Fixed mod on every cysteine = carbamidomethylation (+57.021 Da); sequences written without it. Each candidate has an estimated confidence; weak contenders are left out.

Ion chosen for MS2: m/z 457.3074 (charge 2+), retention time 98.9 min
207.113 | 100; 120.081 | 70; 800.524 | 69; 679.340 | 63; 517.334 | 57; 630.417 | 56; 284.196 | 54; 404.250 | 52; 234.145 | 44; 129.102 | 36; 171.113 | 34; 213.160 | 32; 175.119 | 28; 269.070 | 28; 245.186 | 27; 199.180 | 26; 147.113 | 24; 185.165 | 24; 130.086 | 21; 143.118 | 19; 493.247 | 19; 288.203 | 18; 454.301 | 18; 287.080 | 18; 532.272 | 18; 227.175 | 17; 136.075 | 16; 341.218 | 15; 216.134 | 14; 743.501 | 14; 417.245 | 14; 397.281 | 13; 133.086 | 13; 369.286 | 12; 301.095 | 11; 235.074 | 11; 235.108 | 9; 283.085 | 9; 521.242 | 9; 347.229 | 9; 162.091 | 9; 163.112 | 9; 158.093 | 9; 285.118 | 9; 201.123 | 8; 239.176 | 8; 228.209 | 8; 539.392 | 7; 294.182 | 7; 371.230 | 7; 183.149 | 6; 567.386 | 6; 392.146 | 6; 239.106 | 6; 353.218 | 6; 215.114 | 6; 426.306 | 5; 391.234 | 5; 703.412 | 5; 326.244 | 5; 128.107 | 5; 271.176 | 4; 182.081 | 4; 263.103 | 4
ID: IGILIGISK (very strong, 99%)
Modified residues: none; Theoretical neutral mass: 912.6008 Da; Matched intensity: 42%; Bond coverage: 8 of 8; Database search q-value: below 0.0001; Neutral mass: 912.600 Da; Order not shown by the fragments: none
Fragment annotation: {"y1-H2O": 129.102, "y1-NH3": 130.086, "a2": 143.118, "y1": 147.113, "b2": 171.113, "y2-H2O": 216.134, "y2": 234.145, "b3": 284.196, "y3": 347.229, "a4": 369.286, "int(IGIS)": 371.230, "b4": 397.281, "y4": 404.250, "y5": 517.334, "a6": 539.392, "b6": 567.386, "y6": 630.417, "y7": 743.501, "y8": 800.524}

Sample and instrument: Sample origin: Homo sapiens. Sample conditions: strain: MOLM-14; material: cells; genotype: NRAS G12C; extract: multiplexed kinase inhibitor bead enrichment. The proteins underwent trypsin digestion. Acquisition details: instrument Q Exactive HF, fragmentation HCD.